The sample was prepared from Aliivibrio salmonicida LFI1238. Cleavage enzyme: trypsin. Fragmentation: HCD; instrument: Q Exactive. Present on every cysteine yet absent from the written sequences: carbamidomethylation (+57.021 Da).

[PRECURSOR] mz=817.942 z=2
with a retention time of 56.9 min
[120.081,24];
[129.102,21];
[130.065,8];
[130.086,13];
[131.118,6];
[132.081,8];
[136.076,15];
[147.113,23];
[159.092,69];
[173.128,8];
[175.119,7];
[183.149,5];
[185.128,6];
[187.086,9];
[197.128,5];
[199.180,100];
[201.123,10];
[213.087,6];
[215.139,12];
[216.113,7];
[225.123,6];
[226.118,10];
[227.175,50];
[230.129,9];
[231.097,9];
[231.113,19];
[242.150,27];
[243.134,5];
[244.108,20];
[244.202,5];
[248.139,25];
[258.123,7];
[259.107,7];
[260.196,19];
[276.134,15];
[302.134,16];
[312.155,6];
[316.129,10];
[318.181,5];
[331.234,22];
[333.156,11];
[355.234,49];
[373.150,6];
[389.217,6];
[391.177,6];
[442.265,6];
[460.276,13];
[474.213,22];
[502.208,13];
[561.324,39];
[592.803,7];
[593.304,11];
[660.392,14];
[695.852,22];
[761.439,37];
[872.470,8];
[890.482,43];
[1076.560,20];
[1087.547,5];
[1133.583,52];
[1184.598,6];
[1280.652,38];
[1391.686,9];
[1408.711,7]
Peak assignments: y1 147.113, y2 260.196, y3 331.234, y4 460.276, y5 561.324, y6 660.392, y7 761.439, y8 890.482, y9 1076.560, y10 1133.583, y11 1280.652, y12 1408.711, b2 227.175, b3 355.234, y1-18 129.102, y1-17 130.086, y4-18 442.265, y8-18 872.470, y12-17 1391.686, y12-18^2 695.852, a2 199.180, internal TV-28 173.128, internal AL 185.128, internal TV 201.123, internal ET-18 213.087, internal GW-28 216.113, internal ET 231.097, internal LQ 242.150, internal GW 244.108, internal QF-28 248.139, internal QF 276.134, internal TEA 302.134, internal WE 316.129, internal QFG 333.156, internal GWE 373.150, internal LQF 389.217, internal FGW 391.177, imm. F 120.081, imm. W 159.092
Best hit: LLQFGWETVTEALK [high]
Modifications: none | Calculated mass: 1633.8716 Da | Intensity explained: 80% | Bonds covered: 12 of 13 | Protein: Ketol-acid reductoisomerase (NADP(+)) (ilvC, B6EP33)